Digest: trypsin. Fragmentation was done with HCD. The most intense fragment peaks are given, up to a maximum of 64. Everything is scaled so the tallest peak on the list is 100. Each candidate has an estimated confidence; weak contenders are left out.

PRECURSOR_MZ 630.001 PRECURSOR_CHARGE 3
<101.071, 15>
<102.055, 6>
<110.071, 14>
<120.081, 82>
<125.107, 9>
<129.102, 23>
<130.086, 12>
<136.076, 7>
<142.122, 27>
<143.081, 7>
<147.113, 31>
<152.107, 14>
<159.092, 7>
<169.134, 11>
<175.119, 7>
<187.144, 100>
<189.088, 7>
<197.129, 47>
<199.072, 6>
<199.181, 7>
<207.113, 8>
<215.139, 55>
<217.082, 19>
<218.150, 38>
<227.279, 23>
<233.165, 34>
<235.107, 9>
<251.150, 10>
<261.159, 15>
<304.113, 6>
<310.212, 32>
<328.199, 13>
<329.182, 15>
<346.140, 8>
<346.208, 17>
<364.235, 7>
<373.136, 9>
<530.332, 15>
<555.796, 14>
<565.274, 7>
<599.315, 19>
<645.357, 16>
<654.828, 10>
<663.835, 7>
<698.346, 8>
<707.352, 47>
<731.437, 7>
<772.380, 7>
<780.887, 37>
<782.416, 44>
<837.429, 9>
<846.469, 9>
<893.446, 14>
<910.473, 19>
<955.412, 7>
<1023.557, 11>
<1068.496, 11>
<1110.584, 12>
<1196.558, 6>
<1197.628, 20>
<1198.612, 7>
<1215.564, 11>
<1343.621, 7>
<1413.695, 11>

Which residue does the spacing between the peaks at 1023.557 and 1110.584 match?
Peak-to-peak difference 87.027; matches serine (S), residue mass 87.032.

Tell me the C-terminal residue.
Lysine, symbol K.

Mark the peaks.
187.144 a2+ | 120.081 imm F | 215.139 b2+ | 197.129 b2-H2O+ | 707.352 y13++ | 782.416 y7+ | 218.150 y2+ | 780.887 y14++ | 233.165 int. LF-CO | 310.212 b3-H2O+ | 147.113 y1+ | 129.102 y1-H2O+ | 1197.628 y11+ | 217.082 int. SE | 910.473 y8+ | 599.315 y11++ | 346.208 y3+ | 645.357 y6+ | 329.182 y3-NH3+ | 530.332 y5+ | 101.071 imm Q | 261.159 int. LF | 893.446 y8-NH3+ | 110.071 imm H | 555.796 y10++ | 328.199 y3-H2O+ | 1110.584 y10+ | 130.086 y1-NH3+ | 1413.695 y13+ | 1023.557 y9+ | 654.828 y12-H2O++ | 837.429 y15++ | 235.107 int. FS | 207.113 int. FS-CO | 698.346 y13-H2O++ | 663.835 y12++ | 772.380 y14-NH3++ | 189.088 int. SE-CO | 304.113 int. SES | 199.072 int. SE-H2O | 102.055 imm E

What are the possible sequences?
- LTLFSESSLQHDAIQAK [confident]